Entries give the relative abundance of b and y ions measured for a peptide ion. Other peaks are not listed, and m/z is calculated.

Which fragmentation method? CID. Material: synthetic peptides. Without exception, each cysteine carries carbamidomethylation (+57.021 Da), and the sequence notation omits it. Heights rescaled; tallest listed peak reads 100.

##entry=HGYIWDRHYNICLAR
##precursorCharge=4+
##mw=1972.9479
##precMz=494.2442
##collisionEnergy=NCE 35
#mass/charge  I (%)  Annotation
175.119  4  y1
195.088  1  b2
246.156  9  y2
260.139  4  y4++
316.681  6  y5++
329.161  1  b5++
358.151  2  b3
359.240  34  y3
401.545  7  y9+++
410.193  5  b9+++
448.207  100  b10+++
455.234  5  y7++
464.725  3  b7++
471.235  23  b4
485.902  27  b11+++
501.914  3  y11+++
519.271  55  y4
533.254  33  b8++
539.609  11  y12+++
576.940  2  b13+++
593.963  4  y13+++
600.619  4  b14+++
601.814  2  y9++
612.970  14  y14+++
614.786  6  b9++
632.355  15  y5
657.314  2  b5
659.328  6  y10++
671.807  54  b10++
728.349  19  b11++
746.398  4  y6
752.367  3  y11++
772.341  4  b6
808.365  2  b12++
$$$$

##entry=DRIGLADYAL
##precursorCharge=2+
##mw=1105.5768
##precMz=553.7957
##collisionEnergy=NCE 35
#mass/charge  I (%)  Annotation
203.139  5  y2
272.135  2  b2
366.202  3  y3
385.219  1  b3
442.241  1  b4
452.730  12  b8++
481.229  3  y4
488.248  100  b9++
626.362  6  b6
741.389  8  b7
835.456  3  y8
904.452  15  b8
975.489  16  b9
$$$$

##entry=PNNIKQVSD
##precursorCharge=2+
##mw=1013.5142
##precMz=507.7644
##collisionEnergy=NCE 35
#mass/charge  I (%)  Annotation
212.103  26  b2
221.077  55  y2
320.145  9  y3
326.146  35  b3
348.195  2  b6++
397.730  19  b7++
402.217  2  y7++
439.230  70  b4
441.246  73  b8++
448.204  19  y4
459.238  5  y8++
567.325  19  b5
576.299  80  y5
689.383  26  y6
695.383  18  b6
794.452  100  b7
803.426  64  y7
881.484  11  b8
917.469  20  y8
$$$$

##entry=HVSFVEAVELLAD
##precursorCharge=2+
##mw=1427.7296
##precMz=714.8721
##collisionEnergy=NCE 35
#mass/charge  I (%)  Annotation
318.166  2  y3
385.695  2  b7++
431.250  2  y4
435.229  1  b8++
471.235  1  b4
499.751  7  b9++
556.293  38  b10++
560.293  7  y5
570.303  5  b5
612.835  55  b11++
648.353  100  b12++
659.361  4  y6
699.346  3  b6
770.383  6  b7
859.441  2  y8
869.452  12  b8
958.509  5  y9
998.494  7  b9
1111.578  12  b10
1224.662  3  b11
$$$$

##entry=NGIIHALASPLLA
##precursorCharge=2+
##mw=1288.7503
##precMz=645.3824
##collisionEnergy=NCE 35
#mass/charge  I (%)  Annotation
203.139  3  y2
285.156  2  b3
398.240  2  b4
413.276  17  y4
487.775  4  b10++
500.308  13  y5
535.299  2  b5
544.317  20  b11++
559.850  5  y11++
571.345  8  y6
588.361  8  y12++
600.859  100  b12++
606.336  3  b6
719.420  7  b7
790.457  18  b8
877.489  26  b9
892.525  2  y9
974.542  2  b10
1005.609  3  y10
1087.626  19  b11
1175.715  2  y12
$$$$

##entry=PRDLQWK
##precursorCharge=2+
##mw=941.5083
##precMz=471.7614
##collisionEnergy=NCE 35
#mass/charge  I (%)  Annotation
147.113  8  y1
254.161  11  b2
287.671  6  y4++
305.669  4  b5++
333.192  39  y2
369.188  32  b3
398.709  11  b6++
423.235  3  y6++
461.251  2  y3
482.272  8  b4
574.335  27  y4
610.331  100  b5
689.362  14  y5
796.410  69  b6
$$$$

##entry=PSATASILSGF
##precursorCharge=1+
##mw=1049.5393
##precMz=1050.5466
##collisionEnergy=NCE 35
#mass/charge  I (%)  Annotation
310.140  3  y3
357.177  15  b4
423.224  4  y4
428.214  30  b5
515.246  26  b6
536.308  13  y5
623.340  20  y6
628.330  50  b7
694.377  13  y7
741.414  72  b8
795.425  16  y8
828.446  61  b9
866.462  11  y9
885.468  100  b10
953.494  3  y10
$$$$

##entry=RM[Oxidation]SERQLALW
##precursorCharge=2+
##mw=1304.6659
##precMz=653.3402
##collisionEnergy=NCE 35
#mass/charge  I (%)  Annotation
205.097  4  y1
304.144  7  b2
318.181  2  y2
389.218  2  y3
459.235  3  b7++
494.753  5  b8++
502.302  4  y4
520.218  3  b4
551.295  100  b9++
575.290  2  y9++
630.361  5  y5
676.320  1  b5
786.462  4  y6
917.462  3  b7
988.499  1  b8
1002.537  22  y8
1101.583  3  b9
$$$$

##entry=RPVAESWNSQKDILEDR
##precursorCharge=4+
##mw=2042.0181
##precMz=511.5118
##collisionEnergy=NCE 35
#mass/charge  I (%)  Annotation
175.119  2  y1
254.161  3  b2
266.640  14  y4++
277.158  3  b5++
290.146  6  y2
320.674  4  b6++
323.182  3  y5++
353.230  2  b3
368.528  1  y9+++
406.542  5  y10+++
413.714  21  b7++
419.188  47  y3
424.267  6  b4
428.555  3  b11+++
444.743  3  y7++
466.897  37  b12+++
468.569  8  y11+++
470.735  14  b8++
497.579  12  y12+++
532.273  53  y4
540.594  2  y13+++
542.286  48  b14+++
552.288  21  y9++
553.309  10  b5
564.273  1  y14+++
578.281  26  b10++
585.300  6  b15+++
597.295  3  y15+++
609.310  29  y10++
640.341  7  b6
642.328  2  b11++
645.357  4  y5
699.842  100  b12++
702.349  7  y11++
745.865  7  y12++
756.384  78  b13++
760.384  2  y6
810.387  2  y13++
812.926  5  b14++
826.421  3  b7
$$$$

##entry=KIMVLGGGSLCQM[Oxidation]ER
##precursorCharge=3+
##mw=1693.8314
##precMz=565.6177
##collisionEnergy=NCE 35
#mass/charge  I (%)  Annotation
175.119  5  y1
242.186  2  b2
290.131  3  y4++
304.162  11  y2
370.147  26  y5++
373.227  5  b3
422.241  10  b9++
426.689  31  y6++
451.197  21  y3
470.205  19  y7++
472.295  19  b4
478.784  23  b10++
498.716  13  y8++
527.226  15  y9++
555.737  50  y10++
558.799  16  b11++
579.255  39  y4
585.379  21  b5
612.279  27  y11++
622.828  8  b12++
642.401  10  b6
661.813  10  y12++
696.346  16  b13++
699.422  6  b7
727.333  6  y13++
739.286  100  y5
756.444  10  b8
760.867  19  b14++
783.875  5  y14++
843.476  26  b9
852.370  11  y6
939.402  3  y7
956.560  13  b10
1116.590  2  b11
$$$$

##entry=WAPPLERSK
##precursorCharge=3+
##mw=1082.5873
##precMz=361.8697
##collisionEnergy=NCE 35
#mass/charge  I (%)  Annotation
195.627  1  y3++
258.124  11  b2
365.216  2  y6++
413.743  100  y7++
449.261  34  y8++
519.289  3  y4
729.425  3  y6
$$$$